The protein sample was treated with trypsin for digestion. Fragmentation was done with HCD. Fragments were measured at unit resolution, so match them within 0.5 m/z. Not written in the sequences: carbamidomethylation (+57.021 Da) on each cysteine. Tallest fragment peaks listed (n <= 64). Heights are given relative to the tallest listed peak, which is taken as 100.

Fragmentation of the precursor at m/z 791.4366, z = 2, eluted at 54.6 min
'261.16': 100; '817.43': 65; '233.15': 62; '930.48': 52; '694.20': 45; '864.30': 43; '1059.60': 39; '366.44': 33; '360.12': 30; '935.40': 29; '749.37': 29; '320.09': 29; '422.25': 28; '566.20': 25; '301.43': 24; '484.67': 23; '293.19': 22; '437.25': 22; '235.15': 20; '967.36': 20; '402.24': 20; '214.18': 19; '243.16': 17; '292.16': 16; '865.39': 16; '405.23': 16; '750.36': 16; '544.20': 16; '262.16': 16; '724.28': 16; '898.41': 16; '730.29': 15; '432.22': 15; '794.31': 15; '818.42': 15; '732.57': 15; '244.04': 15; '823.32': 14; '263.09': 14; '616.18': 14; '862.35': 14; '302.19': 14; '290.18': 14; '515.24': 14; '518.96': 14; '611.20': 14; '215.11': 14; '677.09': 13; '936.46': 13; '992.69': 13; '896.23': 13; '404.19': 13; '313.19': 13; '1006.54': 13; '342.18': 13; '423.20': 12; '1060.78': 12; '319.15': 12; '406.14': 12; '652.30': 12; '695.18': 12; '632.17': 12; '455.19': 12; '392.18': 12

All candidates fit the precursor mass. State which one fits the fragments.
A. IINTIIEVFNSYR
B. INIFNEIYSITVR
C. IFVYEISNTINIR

C - IFVYEISNTINIR.

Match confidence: 99%
Peak assignments: y3 at 402.24 | y4 at 515.24 | y6 at 730.29 | y7 at 817.43 | y8 at 930.48 | y9 at 1059.60 | b2 at 261.16 | b3 at 360.12 | b5 at 652.30 | b2-H2O at 243.16 | b3-H2O at 342.18 | a2 at 233.15 | y7 M+1 at 818.42 | y9 M+1 at 1060.78